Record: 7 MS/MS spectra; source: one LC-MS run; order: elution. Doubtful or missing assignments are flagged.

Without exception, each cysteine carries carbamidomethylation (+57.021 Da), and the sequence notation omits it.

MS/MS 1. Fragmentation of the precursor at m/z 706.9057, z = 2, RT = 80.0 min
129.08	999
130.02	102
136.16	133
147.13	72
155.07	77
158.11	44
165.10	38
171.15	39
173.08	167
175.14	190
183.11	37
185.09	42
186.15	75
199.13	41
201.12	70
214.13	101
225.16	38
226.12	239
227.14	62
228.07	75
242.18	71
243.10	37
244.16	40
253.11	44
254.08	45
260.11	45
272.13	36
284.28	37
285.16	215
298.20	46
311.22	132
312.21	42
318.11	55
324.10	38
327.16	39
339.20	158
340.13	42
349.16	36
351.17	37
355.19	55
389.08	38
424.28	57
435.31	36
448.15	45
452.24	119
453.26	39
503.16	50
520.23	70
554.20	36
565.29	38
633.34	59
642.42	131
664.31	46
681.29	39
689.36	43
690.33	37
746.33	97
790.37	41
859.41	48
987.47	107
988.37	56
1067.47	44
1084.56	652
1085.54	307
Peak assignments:
mz,ion
1084.56,y10
1085.54,y10 13C
175.14,y1
173.08,a2
311.22,b3-18
987.47,y9
746.33,y6
201.12,b2
520.23,y4
633.34,y5
988.37,y9 13C
318.11,y2-17
503.16,y4-17
859.41,y7
158.11,y1-17
389.08,y3-17
183.11,b2-18
Proposed sequence: SLKPGAILINACR
Estimated probability: 0.99
Theoretical neutral mass: 1411.7970 Da
Bond coverage: 8 of 12
From protein: Erythronate-4-phosphate dehydrogenase (pdxB, Q8XCR0)
Species: Escherichia coli

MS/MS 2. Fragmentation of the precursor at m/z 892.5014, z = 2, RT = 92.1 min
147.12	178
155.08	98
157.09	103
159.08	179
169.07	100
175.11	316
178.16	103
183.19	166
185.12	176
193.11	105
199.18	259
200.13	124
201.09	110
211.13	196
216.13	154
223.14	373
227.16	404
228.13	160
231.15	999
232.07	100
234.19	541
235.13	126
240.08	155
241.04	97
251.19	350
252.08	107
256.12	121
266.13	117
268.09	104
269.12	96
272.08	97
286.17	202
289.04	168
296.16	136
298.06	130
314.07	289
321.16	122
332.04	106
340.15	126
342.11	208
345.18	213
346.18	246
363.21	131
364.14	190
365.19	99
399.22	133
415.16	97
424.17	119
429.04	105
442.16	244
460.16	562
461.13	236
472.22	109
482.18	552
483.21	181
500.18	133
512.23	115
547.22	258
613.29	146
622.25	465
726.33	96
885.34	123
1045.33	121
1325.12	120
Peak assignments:
mz,ion
460.16,y4
482.18,b4-18
234.19,y2
547.22,y5
346.18,b3-17 or y3-17
442.16,y4-18
461.13,y4 13C
345.18,b3-18 or y3-18
147.12,y1
216.13,y2-18
613.29,b5
500.18,b4
363.21,y3 or b3
472.22,a4
726.33,b6
Proposed sequence: AYKHILIAVDLSPESK
Estimated probability: 0.99
Theoretical neutral mass: 1782.9880 Da
Bond coverage: 7 of 15
From protein: Universal stress protein A (uspA, P0AED2)
Species: Escherichia coli

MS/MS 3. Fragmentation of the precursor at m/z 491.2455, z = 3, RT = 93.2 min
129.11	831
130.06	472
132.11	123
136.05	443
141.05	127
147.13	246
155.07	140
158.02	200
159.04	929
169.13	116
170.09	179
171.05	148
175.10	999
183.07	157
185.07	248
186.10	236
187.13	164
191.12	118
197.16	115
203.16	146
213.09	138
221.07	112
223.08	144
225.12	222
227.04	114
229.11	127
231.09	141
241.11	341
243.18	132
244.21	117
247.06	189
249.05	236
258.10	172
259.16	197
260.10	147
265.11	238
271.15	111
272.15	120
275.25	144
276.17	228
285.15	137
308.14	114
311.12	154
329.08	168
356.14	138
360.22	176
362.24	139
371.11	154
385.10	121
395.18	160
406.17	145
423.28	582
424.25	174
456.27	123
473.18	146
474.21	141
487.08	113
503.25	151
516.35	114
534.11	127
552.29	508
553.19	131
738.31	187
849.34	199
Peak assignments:
mz,ion
175.10,y1
159.04,imm W
423.28,y3
552.29,y4
136.05,imm Y
265.11,a2
276.17,y2
259.16,y2-17
738.31,y5
424.25,y3 13C
406.17,b3
553.19,y4 13C
516.35,b8-18(2+) or b4-18
Proposed sequence: EYLKEAWEFTR
Estimated probability: 0.99
Theoretical neutral mass: 1470.7143 Da
Bond coverage: 6 of 10
From protein: Low specificity L-threonine aldolase (ltaE, P75823)
Species: Escherichia coli

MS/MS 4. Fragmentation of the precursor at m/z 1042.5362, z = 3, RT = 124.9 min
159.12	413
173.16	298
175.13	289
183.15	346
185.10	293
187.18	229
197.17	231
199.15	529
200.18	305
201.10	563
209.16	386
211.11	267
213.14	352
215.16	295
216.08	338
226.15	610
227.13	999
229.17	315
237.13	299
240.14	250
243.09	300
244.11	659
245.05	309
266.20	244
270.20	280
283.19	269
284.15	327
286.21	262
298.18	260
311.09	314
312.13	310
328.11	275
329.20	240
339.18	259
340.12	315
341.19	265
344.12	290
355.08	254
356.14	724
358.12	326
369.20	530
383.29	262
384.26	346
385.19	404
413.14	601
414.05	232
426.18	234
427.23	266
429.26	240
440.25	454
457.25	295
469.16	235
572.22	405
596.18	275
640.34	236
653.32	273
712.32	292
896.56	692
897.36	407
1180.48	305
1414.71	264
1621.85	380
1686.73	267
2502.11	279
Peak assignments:
mz,ion
896.56,y9
244.11,b3
226.15,b3-18
897.36,y9 13C
385.19,y3
216.08,a3
1180.48,y12
175.13,y1
270.20,y2-18
653.32,a8
283.19,b4-18
1414.71,y14
640.34,y6-17
Proposed sequence: GSVGIGIPGMPETEDGTLYAANVPAASGKPLR
Estimated probability: 0.90
Theoretical neutral mass: 3124.5863 Da
Bond coverage: 6 of 31
From protein: N-acetyl-D-glucosamine kinase (nagK, Q8X8E1)
Species: Escherichia coli

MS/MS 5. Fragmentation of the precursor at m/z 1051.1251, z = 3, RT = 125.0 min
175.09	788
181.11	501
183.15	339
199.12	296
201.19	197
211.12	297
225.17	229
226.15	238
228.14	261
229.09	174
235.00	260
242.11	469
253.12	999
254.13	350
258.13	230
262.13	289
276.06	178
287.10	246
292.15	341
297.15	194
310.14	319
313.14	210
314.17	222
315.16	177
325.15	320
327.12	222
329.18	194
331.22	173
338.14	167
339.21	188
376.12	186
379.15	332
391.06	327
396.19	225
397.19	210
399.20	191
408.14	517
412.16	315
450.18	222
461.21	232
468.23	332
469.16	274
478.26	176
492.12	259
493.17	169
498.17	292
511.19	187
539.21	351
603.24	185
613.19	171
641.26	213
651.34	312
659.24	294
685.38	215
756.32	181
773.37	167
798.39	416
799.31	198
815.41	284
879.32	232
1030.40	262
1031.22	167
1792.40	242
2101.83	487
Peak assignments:
mz,ion
253.12,b2
175.09,y1
408.14,y6(2+)
539.21,b6
292.15,b3-18
379.15,b4-18
468.23,b5
310.14,b3
651.34,y11(2+)
199.12,b4(2+)
659.24,y17(3+)
815.41,y6
1030.40,b10
235.00,b2-18 or b5(2+)
461.21,y3-17
225.17,a2
314.17,y2-17
450.18,b5-18
685.38,y5-17
313.14,y2-18
511.19,a6
478.26,y3
331.22,y2
1031.22,b10 13C
773.37,y13(2+)
Proposed sequence: HDGSAATCDDFVQAMEDASNVDLSHFRR
Estimated probability: 0.90
Theoretical neutral mass: 3150.3520 Da
Bond coverage: 13 of 27
From protein: Aminopeptidase N (pepN, P04825)
Species: Escherichia coli

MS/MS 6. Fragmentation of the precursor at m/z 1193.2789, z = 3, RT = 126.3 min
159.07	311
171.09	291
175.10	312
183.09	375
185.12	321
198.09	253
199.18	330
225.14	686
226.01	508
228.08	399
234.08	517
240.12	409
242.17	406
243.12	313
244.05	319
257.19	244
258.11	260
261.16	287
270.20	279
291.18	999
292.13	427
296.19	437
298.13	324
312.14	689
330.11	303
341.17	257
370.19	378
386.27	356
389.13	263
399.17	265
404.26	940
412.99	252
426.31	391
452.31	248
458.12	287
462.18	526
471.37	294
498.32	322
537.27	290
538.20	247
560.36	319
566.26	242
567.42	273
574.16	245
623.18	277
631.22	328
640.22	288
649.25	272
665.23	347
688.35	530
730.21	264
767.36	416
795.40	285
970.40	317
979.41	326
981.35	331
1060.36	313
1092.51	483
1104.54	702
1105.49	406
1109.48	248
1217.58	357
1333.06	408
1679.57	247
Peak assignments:
mz,ion
291.18,y3
404.26,y4
225.14,b2-17
688.35,y8
234.08,y2
1092.51,b9-17
1333.06,b22(2+)
242.17,b2
370.19,b3
981.35,b8
560.36,y6
159.07,imm W
640.22,b6-18
458.12,y10(2+)
795.40,b7
389.13,b7-18(2+)
1109.48,b9
Proposed sequence: IQQNSSHWQPLPEYHREDFTIGILGAGVLGSK
Estimated probability: 0.90
Theoretical neutral mass: 3576.8114 Da
Bond coverage: 11 of 31
From protein: Glyoxylate/hydroxypyruvate reductase A (ghrA, Q8X9K1)
Species: Escherichia coli

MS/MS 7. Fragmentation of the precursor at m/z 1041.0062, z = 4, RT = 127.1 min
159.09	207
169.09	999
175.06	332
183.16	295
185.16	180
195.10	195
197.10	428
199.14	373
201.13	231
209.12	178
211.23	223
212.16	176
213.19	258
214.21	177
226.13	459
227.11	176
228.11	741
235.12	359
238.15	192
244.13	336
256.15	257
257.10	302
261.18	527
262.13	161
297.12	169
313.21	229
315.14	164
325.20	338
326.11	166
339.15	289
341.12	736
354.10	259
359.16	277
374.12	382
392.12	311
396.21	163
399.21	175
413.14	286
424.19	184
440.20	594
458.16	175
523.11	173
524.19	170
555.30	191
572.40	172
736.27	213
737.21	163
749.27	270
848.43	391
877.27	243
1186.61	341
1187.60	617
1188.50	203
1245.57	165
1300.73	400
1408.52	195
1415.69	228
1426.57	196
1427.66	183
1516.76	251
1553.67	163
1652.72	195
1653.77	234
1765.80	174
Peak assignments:
mz,ion
228.11,b3
261.18,y2
374.12,y3
325.20,b4
244.13,y4(2+) or y2-17
354.10,y6(2+)
1653.77,y15 13C
159.09,imm W
1652.72,y15
424.19,b5
1765.80,y16
297.12,a4
1245.57,y25(2+)
1553.67,y14
396.21,a5
Proposed sequence: AGVPVQDM(ox)EMWQFHPTGIAGAGVLVTEGCRGEGGYLLNK
Estimated probability: 0.45
Close rivals: AGVPVQDMEM(ox)WQFHPTGIAGAGVLVTEGCRGEGGYLLNK - 0.45
These differ only in where the modification sits.
From protein: Succinate dehydrogenase flavoprotein subunit (sdhA, P0AC43)
Species: Escherichia coli

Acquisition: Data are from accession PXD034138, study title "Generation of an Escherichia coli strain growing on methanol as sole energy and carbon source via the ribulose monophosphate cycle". The specimen is from Escherichia coli. Cell pellets were lysed in 8 M urea by sonication, then reduced (TCEP), alkylated (iodoacetamide) and digested with trypsin. Peptides were desalted on C18 and analysed by nanoLC (M-Class, C18) on an Orbitrap Fusion Lumos. Sample details: material: cells. Proteins were proteolysed with trypsin. Mass spectrometer used: Orbitrap Fusion Lumos. Low-resolution MS/MS; allow 0.5 m/z on fragment masses.